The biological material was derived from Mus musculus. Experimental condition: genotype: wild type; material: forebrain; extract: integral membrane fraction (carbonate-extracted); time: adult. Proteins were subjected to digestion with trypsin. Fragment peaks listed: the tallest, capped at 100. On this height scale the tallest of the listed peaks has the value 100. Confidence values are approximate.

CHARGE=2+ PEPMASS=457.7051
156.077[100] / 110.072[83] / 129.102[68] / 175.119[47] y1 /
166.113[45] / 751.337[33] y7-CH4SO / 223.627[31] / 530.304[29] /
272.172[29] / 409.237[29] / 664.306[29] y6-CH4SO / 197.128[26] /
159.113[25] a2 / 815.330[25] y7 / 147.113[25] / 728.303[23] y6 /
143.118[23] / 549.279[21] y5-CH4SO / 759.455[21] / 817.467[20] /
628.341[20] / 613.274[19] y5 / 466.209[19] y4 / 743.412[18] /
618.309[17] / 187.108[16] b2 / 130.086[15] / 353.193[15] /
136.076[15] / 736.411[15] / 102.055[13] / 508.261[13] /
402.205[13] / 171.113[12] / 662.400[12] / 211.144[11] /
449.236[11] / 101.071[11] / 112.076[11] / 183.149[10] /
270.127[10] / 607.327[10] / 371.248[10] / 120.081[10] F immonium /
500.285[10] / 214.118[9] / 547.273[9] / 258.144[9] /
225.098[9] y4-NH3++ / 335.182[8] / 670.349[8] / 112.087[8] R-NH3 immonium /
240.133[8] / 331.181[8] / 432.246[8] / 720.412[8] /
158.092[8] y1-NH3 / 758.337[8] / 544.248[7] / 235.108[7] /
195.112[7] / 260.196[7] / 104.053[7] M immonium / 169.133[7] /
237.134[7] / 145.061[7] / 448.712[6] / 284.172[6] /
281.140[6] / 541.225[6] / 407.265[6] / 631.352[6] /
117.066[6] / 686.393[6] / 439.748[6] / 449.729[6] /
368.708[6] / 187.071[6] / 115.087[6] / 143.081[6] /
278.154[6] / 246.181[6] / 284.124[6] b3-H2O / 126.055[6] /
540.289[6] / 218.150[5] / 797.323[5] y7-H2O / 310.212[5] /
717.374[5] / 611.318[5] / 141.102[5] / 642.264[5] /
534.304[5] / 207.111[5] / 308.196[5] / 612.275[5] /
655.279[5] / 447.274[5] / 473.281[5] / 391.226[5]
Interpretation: VSDFGM(ox)SR [0.99]
Modifications: oxidation on M6
Molecular formula: C37H59N11O14S
Calculated monoisotopic mass: 913.3964 Da
Precursor mass error: -0.8 ppm
Intensity explained: 22%
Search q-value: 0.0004
Protein: Ephrin type-A receptor 4 (Epha4, Q03137)
Protein positions: 762-769
Taxon: Mus musculus
Observed mass: 913.396 Da
Order not shown by the fragments: G5-S7
Looks chimeric with: EKDDAPVADGVEK/3 at m/z 458.22, with y1 147.113, b2 258.144, y4 432.246, y5 547.273, y6 618.309, y7 717.374